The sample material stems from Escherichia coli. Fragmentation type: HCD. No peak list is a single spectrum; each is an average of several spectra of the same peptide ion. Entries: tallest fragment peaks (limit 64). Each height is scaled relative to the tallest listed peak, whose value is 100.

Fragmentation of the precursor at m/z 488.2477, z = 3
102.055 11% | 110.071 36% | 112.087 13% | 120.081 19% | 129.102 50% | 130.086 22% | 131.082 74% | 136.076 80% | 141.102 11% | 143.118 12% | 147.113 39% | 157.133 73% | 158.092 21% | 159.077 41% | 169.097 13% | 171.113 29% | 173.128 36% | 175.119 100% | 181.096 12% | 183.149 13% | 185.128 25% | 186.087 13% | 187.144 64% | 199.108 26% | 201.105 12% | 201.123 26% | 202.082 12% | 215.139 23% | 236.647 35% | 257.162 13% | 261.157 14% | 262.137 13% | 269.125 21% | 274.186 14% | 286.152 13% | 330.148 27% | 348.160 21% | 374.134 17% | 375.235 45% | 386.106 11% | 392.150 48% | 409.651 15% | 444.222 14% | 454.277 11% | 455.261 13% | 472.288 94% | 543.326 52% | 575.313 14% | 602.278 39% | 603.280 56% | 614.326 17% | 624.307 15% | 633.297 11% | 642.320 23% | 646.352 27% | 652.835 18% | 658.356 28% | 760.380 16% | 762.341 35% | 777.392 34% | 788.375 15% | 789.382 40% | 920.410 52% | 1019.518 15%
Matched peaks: [(102.055, "imm. E"), (112.087, "imm. R-NH3"), (131.082, "a2"), (136.076, "imm. Y"), (141.102, "internal AP-CO"), (158.092, "y1-NH3"), (159.077, "b2"), (169.097, "internal AP"), (171.113, "internal PT-CO"), (173.128, "internal TV-CO"), (175.119, "y1"), (181.096, "internal PT-H2O"), (199.108, "internal PT"), (201.123, "internal TV"), (236.647, "y4²⁺"), (257.162, "y2-NH3"), (262.137, "b5-H2O²⁺"), (274.186, "y2"), (286.152, "internal ER"), (375.235, "y3"), (444.222, "b4"), (454.277, "y4-H2O"), (455.261, "y4-NH3"), (472.288, "y4"), (543.326, "y5"), (614.326, "a6"), (624.307, "b6-H2O"), (642.320, "b6"), (652.835, "y11²⁺"), (658.356, "y6"), (920.410, "b8"), (1019.518, "y9")]
Call: SAERPTYDAPTVR, 99%
Modified residues: none
Formula: C62H99N19O22
Calculated mass: 1461.7212 Da
Intensity explained: 53%
Backbone bonds with an ion: 9 of 12
From protein: HTH-type transcriptional regulator MetR (metR, P0A9F9)
Protein positions: 298-310